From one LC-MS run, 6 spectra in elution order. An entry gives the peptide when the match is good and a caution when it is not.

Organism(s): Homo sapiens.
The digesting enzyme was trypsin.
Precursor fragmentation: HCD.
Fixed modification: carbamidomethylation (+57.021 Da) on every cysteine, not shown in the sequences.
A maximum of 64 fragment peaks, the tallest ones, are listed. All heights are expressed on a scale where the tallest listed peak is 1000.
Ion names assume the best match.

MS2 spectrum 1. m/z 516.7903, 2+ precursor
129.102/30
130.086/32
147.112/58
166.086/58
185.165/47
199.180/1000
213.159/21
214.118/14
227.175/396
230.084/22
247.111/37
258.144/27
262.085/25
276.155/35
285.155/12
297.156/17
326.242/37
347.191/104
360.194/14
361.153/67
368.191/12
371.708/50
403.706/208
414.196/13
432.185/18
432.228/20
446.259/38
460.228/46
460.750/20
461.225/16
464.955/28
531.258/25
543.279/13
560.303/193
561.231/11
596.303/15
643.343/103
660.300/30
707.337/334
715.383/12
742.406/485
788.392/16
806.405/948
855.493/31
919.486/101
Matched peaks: y1 +K 147.112; y2 +E 276.155; y3 +A 347.191; y4 +V 446.259; y5 +N 560.303; y6 +M(ox) 707.337; y7 +V 806.405; y7++ 403.706; y8 +I 919.486; b2 +LI 227.175; b3 +V 326.242; y1-H2O 129.102; y1-NH3 130.086; y2-H2O 258.144; y5-NH3 543.279; y6-CH4SO 643.343; y7-CH4SO 742.406; y7-H2O 788.392; y7-CH4SO++ 371.708; y8-CH4SO 855.493; a2 199.180; internal-IV-CO 185.165; internal-IV 213.159; internal-NV 214.118; internal-VM(ox) 247.111; internal-M(ox)N 262.085; internal-NVA 285.155; internal-IVM(ox) 360.194; internal-VM(ox)N 361.153; internal-NVAE 414.196
Likeliest peptide: LIVM(ox)NVAEK - 99%
Intensity explained: 93%
From protein: Interleukin-1 receptor type 1 (IL1R1, P14778)
Taxon: Homo sapiens

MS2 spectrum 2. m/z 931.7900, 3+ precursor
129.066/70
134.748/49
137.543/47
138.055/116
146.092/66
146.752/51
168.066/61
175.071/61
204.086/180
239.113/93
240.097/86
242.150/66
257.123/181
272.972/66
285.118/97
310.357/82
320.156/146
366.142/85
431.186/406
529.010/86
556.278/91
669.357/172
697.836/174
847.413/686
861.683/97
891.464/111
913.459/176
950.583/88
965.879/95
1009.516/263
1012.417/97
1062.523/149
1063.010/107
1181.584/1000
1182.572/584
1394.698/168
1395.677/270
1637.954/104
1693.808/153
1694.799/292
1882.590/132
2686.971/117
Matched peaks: y9 1009.516; y13++ 697.836; y16 +PTT 1693.808; y16++ 847.413; y23++ 1181.584; b2 +SS 175.071; b4 +QQ 431.186; b3-H2O 285.118; internal-HT 239.113; internal-QL 242.150; internal-QQ 257.123; y16 iso1 1694.799
Likeliest peptide: SSQQPAASTQLPTTPSSNPSGLNQHTR isolated at M+1 - 60%; or something unlisted - 40%

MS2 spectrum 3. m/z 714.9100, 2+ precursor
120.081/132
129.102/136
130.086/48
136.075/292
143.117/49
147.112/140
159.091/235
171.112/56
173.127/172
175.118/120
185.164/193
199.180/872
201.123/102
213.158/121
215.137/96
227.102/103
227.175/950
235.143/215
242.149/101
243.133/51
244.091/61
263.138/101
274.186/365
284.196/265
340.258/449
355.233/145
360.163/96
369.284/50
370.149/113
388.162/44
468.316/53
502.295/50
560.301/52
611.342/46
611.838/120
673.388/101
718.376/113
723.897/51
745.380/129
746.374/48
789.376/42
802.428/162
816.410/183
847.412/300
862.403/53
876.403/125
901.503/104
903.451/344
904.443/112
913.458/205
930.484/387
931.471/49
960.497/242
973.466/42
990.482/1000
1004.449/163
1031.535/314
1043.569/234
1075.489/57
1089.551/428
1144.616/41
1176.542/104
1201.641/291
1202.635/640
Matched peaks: y1 +R 175.118; y2 +V 274.186; y4 +ID 502.295; y6 +NE 745.380; y7 +A 816.410; y8 +S 903.451; y9 +S 990.482; y10 +V 1089.551; y11 +L 1202.635; b2 +II 227.175; b3 +L 340.258; a2 199.180; internal-LV-CO 185.164; internal-LV 213.158; internal-EI-CO 215.137; internal-EI 243.133; internal-NE 244.091
Likeliest peptide: IILVSSANEIDVR - 90%
Intensity explained: 49%
From protein: Interleukin-1 receptor type 1 (IL1R1, P14778)
Taxon: Homo sapiens

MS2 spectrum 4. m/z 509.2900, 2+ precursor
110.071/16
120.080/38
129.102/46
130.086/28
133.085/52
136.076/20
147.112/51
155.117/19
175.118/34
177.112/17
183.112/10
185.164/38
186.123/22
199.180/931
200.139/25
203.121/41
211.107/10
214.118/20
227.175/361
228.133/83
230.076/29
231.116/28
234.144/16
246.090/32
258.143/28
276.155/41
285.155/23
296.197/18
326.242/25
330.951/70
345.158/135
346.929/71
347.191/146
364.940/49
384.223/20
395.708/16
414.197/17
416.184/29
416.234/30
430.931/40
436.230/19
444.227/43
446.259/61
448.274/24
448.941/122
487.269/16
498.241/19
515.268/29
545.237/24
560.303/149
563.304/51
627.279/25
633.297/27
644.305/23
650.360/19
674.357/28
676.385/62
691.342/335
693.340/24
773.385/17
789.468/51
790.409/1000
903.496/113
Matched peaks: y1 +K 147.112; y2 +E 276.155; y3 +A 347.191; y4 +V 446.259; y5 +N 560.303; y6 +M 691.342; y7 +V 790.409; y7++ 395.708; y8 +I 903.496; b2 +LI 227.175; b3 +V 326.242; y1-H2O 129.102; y1-NH3 130.086; y2-H2O 258.143; y7-NH3 773.385; a2 199.180; internal-NV-CO 186.123; internal-VM-CO 203.121; internal-NV 214.118; internal-VM 231.116; internal-MN 246.090; internal-NVA 285.155; internal-VMN 345.158; internal-NVAE 414.197; internal-VMNV 444.227
Likeliest peptide: LIVMNVAEK isolated at M+1 - 90%
Intensity explained: 74%
From protein: Interleukin-1 receptor type 1 (IL1R1, P14778)
Taxon: Homo sapiens

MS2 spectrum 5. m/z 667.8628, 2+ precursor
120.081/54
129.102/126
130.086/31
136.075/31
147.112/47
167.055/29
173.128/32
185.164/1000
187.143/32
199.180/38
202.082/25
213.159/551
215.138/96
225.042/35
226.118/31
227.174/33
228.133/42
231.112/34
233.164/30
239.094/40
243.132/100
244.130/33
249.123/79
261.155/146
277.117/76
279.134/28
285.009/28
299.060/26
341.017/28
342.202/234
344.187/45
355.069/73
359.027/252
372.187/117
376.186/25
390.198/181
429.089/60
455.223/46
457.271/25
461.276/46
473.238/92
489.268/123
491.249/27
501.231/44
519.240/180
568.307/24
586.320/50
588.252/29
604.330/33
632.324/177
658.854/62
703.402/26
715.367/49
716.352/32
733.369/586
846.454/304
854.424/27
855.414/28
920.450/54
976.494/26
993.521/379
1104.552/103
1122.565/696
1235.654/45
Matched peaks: y1 +K 147.112; y2 +N 261.155; y3 +E 390.198; y4 +E 519.240; y5 +L 632.324; y6 +T 733.369; y7 +I 846.454; y8 +F 993.521; y9 +E 1122.565; y10 +I 1235.654; b2 +VI 213.159; b3 +E 342.202; b4 +F 489.268; b6 +IT 703.402; y1-H2O 129.102; y1-NH3 130.086; y2-NH3 244.130; y3-H2O 372.187; y4-H2O 501.231; y6-H2O 715.367; y8-NH3 976.494; y9-H2O 1104.552; a2 185.164; a4 461.276; precursor-H2O++ 658.854; internal-IT-CO 187.143; internal-IT 215.138; internal-IE 243.132; internal-EF-CO 249.123; internal-EF 277.117; internal-EFIT 491.249; imm. F 120.081
Likeliest peptide: VIEFITLEENK - 99%
Intensity explained: 80%
From protein: Interleukin-1 receptor type 1 (IL1R1, P14778)
Taxon: Homo sapiens

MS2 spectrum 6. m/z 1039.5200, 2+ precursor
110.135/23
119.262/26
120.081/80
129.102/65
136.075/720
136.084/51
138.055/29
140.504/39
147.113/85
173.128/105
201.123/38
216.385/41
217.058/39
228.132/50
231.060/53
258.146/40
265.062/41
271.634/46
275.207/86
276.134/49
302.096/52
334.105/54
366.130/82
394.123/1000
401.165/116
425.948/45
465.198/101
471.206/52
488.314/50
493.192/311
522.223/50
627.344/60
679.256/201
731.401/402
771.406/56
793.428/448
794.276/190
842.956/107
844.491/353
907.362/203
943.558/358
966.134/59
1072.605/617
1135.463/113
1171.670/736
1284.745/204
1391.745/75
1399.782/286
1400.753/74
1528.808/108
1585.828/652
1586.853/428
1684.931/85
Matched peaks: y1 +K 147.113; y2 +K 275.207; y4 +NV 488.314; y6 +NE 731.401; y7 +I 844.491; y8 +V 943.558; y9 +E 1072.605; y10 +V 1171.670; y11 +I 1284.745; y12 +D 1399.782; y13 +E 1528.808; y14 +G 1585.828; y14++ 793.428; y15 +V 1684.931; y15++ 842.956; b2 +DD 231.060; b3 +Y 394.123; b4 +V 493.192; b6 +GE 679.256; b7 +D 794.276; b8 +I 907.362; b10 +VE 1135.463; y1-H2O 129.102; a3 366.130; a4 465.198; internal-IN 228.132; internal-GED 302.096; internal-VGED 401.165; imm. Y 136.075
Likeliest peptide: DDYVGEDIVEVINENVKK - 99%
Intensity explained: 83%
From protein: Interleukin-1 receptor type 1 (IL1R1, P14778)
Taxon: Homo sapiens